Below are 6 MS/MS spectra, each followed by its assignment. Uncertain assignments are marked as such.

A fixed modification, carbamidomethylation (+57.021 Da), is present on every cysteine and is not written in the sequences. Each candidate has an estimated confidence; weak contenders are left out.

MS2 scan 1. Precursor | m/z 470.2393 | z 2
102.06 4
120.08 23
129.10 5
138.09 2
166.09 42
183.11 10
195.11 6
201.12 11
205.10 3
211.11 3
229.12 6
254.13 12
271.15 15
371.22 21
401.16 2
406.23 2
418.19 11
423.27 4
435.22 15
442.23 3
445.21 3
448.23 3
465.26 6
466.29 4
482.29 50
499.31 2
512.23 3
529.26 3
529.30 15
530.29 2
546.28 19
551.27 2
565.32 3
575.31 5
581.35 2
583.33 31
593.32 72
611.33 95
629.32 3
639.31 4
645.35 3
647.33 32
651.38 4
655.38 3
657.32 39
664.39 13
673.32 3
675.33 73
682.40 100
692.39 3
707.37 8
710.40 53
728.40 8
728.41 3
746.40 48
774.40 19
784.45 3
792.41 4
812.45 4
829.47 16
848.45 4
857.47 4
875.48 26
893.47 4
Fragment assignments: 166.09 y1 +F, 271.15 b2 +NR, 418.19 b3 +M(+15.99), 546.28 b4 +K, 675.33 b5 +E, 774.40 b6 +V, 254.13 b2-NH3, 401.16 b3-NH3, 482.29 b4-CH4SO, 529.26 b4-NH3, 611.33 b5-CH4SO, 657.32 b5-H2O, 710.40 b6-CH4SO, 647.33 a5, 746.40 a6, 102.06 imm(E), 120.08 imm(F)
Best match: NRM(+15.99)KEVF (strong)
Theoretical neutral mass: 938.4644 Da | Error: -0.4 ppm | Residues the ladder does not order: N1-R2

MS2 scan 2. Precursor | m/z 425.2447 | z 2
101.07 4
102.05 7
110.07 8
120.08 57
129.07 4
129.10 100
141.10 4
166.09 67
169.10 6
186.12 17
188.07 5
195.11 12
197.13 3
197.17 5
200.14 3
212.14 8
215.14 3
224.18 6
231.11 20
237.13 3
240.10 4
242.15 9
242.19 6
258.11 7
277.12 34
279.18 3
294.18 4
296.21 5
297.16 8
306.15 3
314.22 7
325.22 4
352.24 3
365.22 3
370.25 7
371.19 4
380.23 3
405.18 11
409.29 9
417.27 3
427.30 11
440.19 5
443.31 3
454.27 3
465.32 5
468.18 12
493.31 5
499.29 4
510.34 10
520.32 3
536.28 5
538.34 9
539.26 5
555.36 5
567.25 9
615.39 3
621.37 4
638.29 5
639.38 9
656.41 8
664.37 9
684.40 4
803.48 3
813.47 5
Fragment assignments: 166.09 y1 +F, 664.37 y5, 186.12 b2 +GK, 314.22 b3 +K, 427.30 b4 +L, 555.36 b5 +Q, 684.40 b6 +E, 277.12 y2-H2O, 405.18 y3-H2O, 169.10 b2-NH3, 296.21 b3-H2O, 409.29 b4-H2O, 538.34 b5-NH3, 656.41 a6, 240.10 int(QE-H2O), 242.15 int(LQ), 242.19 int(KL), 258.11 int(QE), 370.25 int(KLQ), 371.19 int(LQE), 499.29 int(KLQE), 101.07 imm(Q), 102.05 imm(E), 120.08 imm(F)
Best match: GKKLQEF (moderate)

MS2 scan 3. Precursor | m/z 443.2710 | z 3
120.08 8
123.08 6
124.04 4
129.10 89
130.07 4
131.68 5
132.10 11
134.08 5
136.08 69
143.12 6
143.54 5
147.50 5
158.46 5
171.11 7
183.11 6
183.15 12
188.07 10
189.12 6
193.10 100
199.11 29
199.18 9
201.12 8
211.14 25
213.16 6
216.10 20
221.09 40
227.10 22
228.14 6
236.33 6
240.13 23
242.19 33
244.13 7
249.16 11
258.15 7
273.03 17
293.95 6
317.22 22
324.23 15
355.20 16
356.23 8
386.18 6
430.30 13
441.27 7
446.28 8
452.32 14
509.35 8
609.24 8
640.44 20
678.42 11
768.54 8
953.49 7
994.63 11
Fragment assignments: 132.10 y1 +L, 189.12 y2 +G, 317.22 y3 +K, 430.30 y4 +L, 640.44 y6 +PI, 768.54 y7 +K, 994.63 y9 +PE, 221.09 b2 +GY, 171.11 y2-H2O, 193.10 a2, 324.23 int(PIL), 355.20 int(PEK), 452.32 int(KPIL), 509.35 int(PILKG), 678.42 int(PEKPIL), 136.08 imm(Y)
Best match: GYLPEKPILKGL (very strong)
Theoretical neutral mass: 1326.7911 Da | Error: +0.0 ppm | Residues the ladder does not order: G1-Y2, P4-E5, P7-I8

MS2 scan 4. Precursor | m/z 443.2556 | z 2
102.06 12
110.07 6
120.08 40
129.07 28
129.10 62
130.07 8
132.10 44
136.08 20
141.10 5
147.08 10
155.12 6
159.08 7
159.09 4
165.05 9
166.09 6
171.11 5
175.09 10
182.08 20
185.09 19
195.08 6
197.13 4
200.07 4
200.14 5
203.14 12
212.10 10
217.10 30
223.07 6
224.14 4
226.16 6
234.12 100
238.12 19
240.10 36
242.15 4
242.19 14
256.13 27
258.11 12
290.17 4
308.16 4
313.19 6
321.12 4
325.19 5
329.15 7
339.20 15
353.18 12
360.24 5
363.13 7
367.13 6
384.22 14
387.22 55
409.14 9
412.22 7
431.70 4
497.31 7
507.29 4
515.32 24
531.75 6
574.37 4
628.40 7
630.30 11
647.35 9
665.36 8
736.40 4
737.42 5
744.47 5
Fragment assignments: 132.10 y1 +L, 203.14 y2 +A, 290.17 y3 +S, 387.22 y4 +P, 515.32 y5 +K, 628.40 y6 +L, 258.11 b2 +EQ, 497.31 y5-H2O, 240.10 b2-H2O, 353.18 b3-H2O, 665.36 b6-H2O, 736.40 b7-H2O, 102.06 a1, 238.12 int(PSA-H2O), 256.13 int(PSA), 313.19 int(KPS), 384.22 int(KPSA)
Best match: EQLKPSAL (very strong)
Theoretical neutral mass: 884.4967 Da | Error: -0.1 ppm | Residues the ladder does not order: E1-Q2

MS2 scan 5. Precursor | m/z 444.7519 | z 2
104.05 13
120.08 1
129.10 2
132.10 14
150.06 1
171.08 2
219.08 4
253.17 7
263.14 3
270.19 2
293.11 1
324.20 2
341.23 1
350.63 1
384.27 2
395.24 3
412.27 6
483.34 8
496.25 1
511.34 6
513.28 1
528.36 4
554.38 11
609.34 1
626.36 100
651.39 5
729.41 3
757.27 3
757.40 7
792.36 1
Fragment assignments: 132.10 y1 +L, 263.14 y2 +M, 270.19 b2 +IR, 341.23 b3 +A, 412.27 b4 +A, 511.34 b5 +V, 626.36 b6 +D, 757.40 b7 +M, 253.17 b2-NH3, 324.20 b3-NH3, 395.24 b4-NH3, 609.34 b6-NH3, 384.27 a4, 483.34 a5, 729.41 a7, 104.05 imm(M)
Best match: IRAAVDML (strong)
Theoretical neutral mass: 887.4899 Da | Error: -0.7 ppm | Residues the ladder does not order: I1-R2

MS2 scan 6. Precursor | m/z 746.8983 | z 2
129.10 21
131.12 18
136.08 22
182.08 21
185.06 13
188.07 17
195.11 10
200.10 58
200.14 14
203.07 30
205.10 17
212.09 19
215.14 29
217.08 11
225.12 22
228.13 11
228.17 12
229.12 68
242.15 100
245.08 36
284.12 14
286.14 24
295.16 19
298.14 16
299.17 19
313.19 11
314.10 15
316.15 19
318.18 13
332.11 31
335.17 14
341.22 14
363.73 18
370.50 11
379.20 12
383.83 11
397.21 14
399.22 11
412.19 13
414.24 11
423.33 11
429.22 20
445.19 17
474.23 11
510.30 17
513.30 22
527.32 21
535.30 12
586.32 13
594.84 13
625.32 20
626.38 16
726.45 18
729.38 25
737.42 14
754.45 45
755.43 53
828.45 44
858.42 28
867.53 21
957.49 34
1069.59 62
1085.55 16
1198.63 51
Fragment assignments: 182.08 y1 +Y, 295.16 y2 +I, 242.15 b2 +LQ, 341.22 b3 +V, 754.45 b7, 867.53 b8 +L, 1069.59 b10 +SD, 535.30 b10++, 1198.63 b11 +E, 225.12 b2-NH3, 737.42 b7-NH3, 726.45 a7, 286.14 int(DGI), 298.14 int(LSD-H2O), 314.10 int(SDE-H2O), 316.15 int(LSD), 332.11 int(SDE), 399.22 int(DGIL), 414.24 int(KDGI), 445.19 int(LSDE), 136.08 imm(Y)
Best match: LQVKDGILSDEIY (very strong)
Theoretical neutral mass: 1491.7821 Da | Error: -0.0 ppm | Residues the ladder does not order: L1-Q2, K4-I7, S9-D10

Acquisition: Organism: Caenorhabditis elegans. Meiotic nuclei isolated from young adults; anti-HA immunoprecipitation of SYP-4::HA, SDS-PAGE, in-gel trypsin or chymotrypsin digestion; nanoLC C18 (HSS T3) coupled to Orbitrap Fusion Lumos, positive mode, data-dependent MS/MS; Mascot search with phospho (STY). Proteins were proteolysed with chymotrypsin.